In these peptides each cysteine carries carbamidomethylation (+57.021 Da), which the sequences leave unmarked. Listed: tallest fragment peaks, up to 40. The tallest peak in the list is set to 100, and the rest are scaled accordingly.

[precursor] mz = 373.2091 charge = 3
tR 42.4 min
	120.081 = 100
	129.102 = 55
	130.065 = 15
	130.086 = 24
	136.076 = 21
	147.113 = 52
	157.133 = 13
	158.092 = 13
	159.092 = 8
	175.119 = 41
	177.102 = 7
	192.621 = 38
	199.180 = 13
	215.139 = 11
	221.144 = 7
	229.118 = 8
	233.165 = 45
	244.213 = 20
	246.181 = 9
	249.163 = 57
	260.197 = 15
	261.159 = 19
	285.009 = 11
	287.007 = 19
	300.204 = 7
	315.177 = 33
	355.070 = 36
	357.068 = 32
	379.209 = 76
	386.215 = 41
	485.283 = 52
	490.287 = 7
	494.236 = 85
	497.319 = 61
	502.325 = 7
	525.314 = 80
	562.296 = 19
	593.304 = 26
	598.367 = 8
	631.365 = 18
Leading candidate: TRGPIVDGFR
Est. probability: 99%
Modifications: none
Formula: C49H80N16O14
Bond coverage: 5 of 9
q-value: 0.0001
Order not fixed by the main ion series: T1-G3, P4-I5, G8-F9
Assignments: 120.081 (imm. F); 158.092 (b3(2+)); 175.119 (y1); 315.177 (b3); 379.209 (y3); 494.236 (y4); 497.319 (a5); 525.314 (b5); 593.304 (y5)

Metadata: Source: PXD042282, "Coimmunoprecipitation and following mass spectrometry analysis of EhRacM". The sample comes from Entamoeba histolytica HM-1:IMSS. Recorded for this sample: strain: HM-1:IMSS; material: trophozoites; genotype: empty vector (pEhEx-HA mock); treatment: DSP crosslinking; medium: BIS medium; extract: anti-HA co-immunoprecipitation eluate. The digest was prepared with trypsin. The measurements were made on Orbitrap Fusion Lumos.